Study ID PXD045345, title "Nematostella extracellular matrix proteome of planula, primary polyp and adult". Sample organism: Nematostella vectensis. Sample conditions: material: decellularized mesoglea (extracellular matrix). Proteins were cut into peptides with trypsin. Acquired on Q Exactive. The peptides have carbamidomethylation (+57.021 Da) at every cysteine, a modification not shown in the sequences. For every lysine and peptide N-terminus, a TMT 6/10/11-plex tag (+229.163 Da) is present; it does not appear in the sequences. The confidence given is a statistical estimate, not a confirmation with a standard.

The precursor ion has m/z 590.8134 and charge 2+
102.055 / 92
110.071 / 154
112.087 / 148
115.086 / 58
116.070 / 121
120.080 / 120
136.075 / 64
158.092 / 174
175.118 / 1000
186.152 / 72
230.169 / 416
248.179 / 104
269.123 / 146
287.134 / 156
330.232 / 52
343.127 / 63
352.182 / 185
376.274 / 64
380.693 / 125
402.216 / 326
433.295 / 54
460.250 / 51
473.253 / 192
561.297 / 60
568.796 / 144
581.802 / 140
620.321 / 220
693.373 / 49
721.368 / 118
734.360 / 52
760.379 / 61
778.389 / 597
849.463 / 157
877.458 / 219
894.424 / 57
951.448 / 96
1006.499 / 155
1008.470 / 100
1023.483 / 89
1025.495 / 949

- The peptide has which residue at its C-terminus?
  Arginine, symbol R.

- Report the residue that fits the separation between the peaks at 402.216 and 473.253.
  The difference is 71.037, which corresponds to alanine (A), residue mass 71.037.

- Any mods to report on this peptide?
  No, nothing to report.

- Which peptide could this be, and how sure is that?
  GDAFTGVER 99%

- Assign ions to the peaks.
    175.118 y1
  778.389 b6
  230.169 whole tag
  402.216 b2
  620.321 b4
  877.458 b7
  473.253 b3
  158.092 y1-NH3
  849.463 a7
  287.134 y2-NH3
  1006.499 b8
  112.087 imm(R-NH3)
  581.802 precursor-H2O(2+)
  120.080 imm(F)
  721.368 b5
  102.055 imm(E)
  760.379 b6-H2O
  561.297 y5
  894.424 y8
  460.250 y4
  693.373 a5

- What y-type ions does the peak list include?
  y1, y4, y5 and y8.

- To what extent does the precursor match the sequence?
  We calculate m/z 590.8116, so the error is +3.0 ppm.

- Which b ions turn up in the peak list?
  b2, b3, b4, b5, b6, b7 and b8.